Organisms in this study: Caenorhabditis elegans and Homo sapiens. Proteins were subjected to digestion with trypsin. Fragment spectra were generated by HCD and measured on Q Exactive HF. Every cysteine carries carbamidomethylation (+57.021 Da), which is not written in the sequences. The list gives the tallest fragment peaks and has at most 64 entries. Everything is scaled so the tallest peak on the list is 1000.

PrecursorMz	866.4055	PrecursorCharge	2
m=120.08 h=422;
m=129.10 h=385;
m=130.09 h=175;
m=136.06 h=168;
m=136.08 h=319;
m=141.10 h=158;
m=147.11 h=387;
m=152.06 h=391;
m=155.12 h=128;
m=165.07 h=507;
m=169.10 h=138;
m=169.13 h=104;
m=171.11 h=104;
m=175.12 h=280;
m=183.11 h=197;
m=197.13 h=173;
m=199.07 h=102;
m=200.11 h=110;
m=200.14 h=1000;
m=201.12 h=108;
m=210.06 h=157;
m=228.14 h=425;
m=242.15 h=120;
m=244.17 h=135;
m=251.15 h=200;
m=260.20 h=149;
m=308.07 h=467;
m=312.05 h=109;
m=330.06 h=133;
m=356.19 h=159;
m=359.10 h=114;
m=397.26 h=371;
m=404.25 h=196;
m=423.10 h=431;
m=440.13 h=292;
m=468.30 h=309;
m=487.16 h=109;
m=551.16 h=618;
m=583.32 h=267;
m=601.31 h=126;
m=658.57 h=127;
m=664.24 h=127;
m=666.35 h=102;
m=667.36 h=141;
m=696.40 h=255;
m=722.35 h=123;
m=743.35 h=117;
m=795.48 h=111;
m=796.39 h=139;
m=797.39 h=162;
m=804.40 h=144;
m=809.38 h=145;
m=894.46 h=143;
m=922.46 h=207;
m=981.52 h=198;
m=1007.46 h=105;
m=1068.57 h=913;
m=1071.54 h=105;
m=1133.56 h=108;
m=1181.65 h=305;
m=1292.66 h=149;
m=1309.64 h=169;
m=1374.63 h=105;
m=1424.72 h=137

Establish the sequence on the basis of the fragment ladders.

The neutral mass of the precursor (m/z 866.4055, 2+) is 1730.796 Da.

y ladder from the C-terminus, baseline water + proton = 19.018:
y1 147.11: +128.09 = K
y2 260.20: +113.09 = L/I
y3 397.26: +137.06 = H
y4 468.30: +71.04 = A
y5 583.32: +115.02 = D
y6 696.40: +113.08 = L/I
y7 795.48: +99.08 = V
y? 1068.57: +273.09 = a gap, not read here
y? 1181.65: +113.08 = L/I
y? 1424.72: +243.07 = a gap (could be D + Q, or E + N, in either order)
Going from the last y ion to the whole peptide (MH+): 307.08 = a gap (could be C(+57.02) + F, or C(+57.02) + M(+15.99), in either order)

Reading the b ions from the N-terminus, with a proton (1.007) as the start:
b2 308.07: +307.06 = a gap (could be C(+57.02) + M(+15.99), in either order)
b3 423.10: +115.03 = D
b4 551.16: +128.06 = Q
b5 664.24: +113.08 = L/I

Partial sequence: <307.06>DQL<273.09>VLDAHLK. Read L as L or I.

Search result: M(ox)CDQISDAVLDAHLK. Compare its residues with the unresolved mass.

M(ox)C(cam) weighs 307.066, for the gap of 307.06.
SDA weighs 273.096, for the gap of 273.09.
Calculated mass 1730.797 Da; observed 1730.796 Da.

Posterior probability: 99%
Explained peaks:
- y1, 147.11
- y2, 260.20
- y3, 397.26
- y4, 468.30
- y5, 583.32
- y6, 696.40
- y7, 795.48
- y9, 981.52
- y10, 1068.57
- y11, 1181.65
- y13, 1424.72
- b2, 308.07
- b3, 423.10
- b4, 551.16
- b5, 664.24
- y1-H2O, 129.10
- y1-NH3, 130.09
- y12-NH3, 1292.66
- b3-CH4SO, 359.10
- b4-CH4SO, 487.16